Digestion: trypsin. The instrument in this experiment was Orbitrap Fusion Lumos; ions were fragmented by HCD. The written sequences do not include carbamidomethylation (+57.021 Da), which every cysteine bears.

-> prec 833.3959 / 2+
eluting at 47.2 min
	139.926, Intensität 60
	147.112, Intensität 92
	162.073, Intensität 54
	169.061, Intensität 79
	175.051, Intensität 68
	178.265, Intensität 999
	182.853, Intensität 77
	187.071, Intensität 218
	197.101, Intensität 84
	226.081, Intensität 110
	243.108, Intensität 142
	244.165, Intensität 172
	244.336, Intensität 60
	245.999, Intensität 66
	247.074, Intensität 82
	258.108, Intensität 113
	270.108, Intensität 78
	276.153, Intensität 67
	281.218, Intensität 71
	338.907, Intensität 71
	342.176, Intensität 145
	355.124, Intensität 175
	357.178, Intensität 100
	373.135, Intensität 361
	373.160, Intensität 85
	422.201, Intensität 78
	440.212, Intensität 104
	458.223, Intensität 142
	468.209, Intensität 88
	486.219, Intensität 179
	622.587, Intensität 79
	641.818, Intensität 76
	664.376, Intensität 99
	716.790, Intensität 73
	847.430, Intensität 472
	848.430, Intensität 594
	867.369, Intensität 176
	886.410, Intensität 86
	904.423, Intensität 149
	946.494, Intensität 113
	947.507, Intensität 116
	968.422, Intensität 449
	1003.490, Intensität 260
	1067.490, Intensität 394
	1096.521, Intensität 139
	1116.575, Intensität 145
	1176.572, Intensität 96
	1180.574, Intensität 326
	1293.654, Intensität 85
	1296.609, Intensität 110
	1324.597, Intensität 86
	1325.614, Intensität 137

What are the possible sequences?
EGGEIIVTDM[Oxidation]DTIEK (prob. 99%)

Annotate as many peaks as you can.
147.112: y1
169.061: b2-H2O
187.071: b2
226.081: b3-H2O
276.153: y2
355.124: b4-H2O
357.178: internal GGEI
373.135: b4
458.223: a5
468.209: b5-H2O
486.219: b5
867.369: y7
904.423: y8-CH4SO
968.422: y8
1003.490: y9-CH4SO
1067.490: y9
1116.575: y10-CH4SO
1180.574: y10
1293.654: y11

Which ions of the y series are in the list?
y1, y2, y7, y8, y9, y10 and y11.